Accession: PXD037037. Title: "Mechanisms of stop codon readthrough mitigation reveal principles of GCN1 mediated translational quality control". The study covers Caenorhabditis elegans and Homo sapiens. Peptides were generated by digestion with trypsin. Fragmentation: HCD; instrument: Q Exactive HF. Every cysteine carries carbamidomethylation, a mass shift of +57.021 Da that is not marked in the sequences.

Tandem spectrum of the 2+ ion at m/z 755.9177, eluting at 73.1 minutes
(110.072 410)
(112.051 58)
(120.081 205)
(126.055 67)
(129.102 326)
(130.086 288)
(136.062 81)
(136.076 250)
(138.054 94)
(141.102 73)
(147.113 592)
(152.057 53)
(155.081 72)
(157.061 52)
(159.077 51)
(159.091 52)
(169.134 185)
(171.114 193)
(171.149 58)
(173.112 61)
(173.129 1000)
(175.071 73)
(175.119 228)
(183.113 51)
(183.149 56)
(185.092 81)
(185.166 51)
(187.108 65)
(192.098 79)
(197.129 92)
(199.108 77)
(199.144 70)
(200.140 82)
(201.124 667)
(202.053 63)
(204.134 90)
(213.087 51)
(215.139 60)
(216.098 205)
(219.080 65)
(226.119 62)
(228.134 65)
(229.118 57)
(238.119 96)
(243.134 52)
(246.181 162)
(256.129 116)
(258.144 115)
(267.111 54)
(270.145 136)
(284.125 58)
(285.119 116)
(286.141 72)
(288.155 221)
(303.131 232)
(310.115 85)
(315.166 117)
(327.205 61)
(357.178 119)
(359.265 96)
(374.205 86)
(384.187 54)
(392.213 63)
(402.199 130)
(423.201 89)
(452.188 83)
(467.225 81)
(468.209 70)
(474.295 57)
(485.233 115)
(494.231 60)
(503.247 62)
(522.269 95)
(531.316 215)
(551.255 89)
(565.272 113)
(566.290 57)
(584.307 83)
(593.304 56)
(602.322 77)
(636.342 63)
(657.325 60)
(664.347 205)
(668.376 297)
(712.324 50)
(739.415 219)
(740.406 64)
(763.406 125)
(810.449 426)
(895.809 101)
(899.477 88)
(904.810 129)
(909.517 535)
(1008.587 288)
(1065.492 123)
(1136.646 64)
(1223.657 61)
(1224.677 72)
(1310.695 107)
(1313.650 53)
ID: SLSSQVVAAHGDIVK 99%
Modifications: none | Chemical formula: C65H111N19O22 | Precursor mass error: +3.8 ppm | Intensity explained: 63% | Cleavages seen: 13 of 14 | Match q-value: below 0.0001 | Source protein: Myosin IA (hum-5, G5ECZ0) | Protein positions: 321-335 | Taxon: Caenorhabditis elegans | Observed mass: 1509.821 Da | Order not shown by the fragments: S1-L2
Assignments: 147.113 (y1), 246.181 (y2), 359.265 (y3), 474.295 (y4), 531.316 (y5), 668.376 (y6), 739.415 (y7), 810.449 (y8), 909.517 (y9), 1008.587 (y10), 1136.646 (y11), 1310.695 (y13), 201.124 (b2), 288.155 (b3), 503.247 (b5), 602.322 (b6), 129.102 (y1-H2O), 130.086 (y1-NH3), 183.113 (b2-H2O), 270.145 (b3-H2O), 357.178 (b4-H2O), 485.233 (b5-H2O), 584.307 (b6-H2O), 173.129 (a2), 157.061 (internal SS-H2O), 171.114 (internal VA), 171.149 (internal VV-CO), 175.071 (internal SS), 199.144 (internal VV), 200.140 (internal QV-CO), 216.098 (internal SQ), 228.134 (internal QV), 229.118 (internal DI), 285.119 (internal SSQ-H2O), 286.141 (internal GDI), 303.131 (internal SSQ), 310.115 (internal HGD), 315.166 (internal SQV), 327.205 (internal QVV), 402.199 (internal SSQV), 423.201 (internal HGDI), 110.072 (imm(H))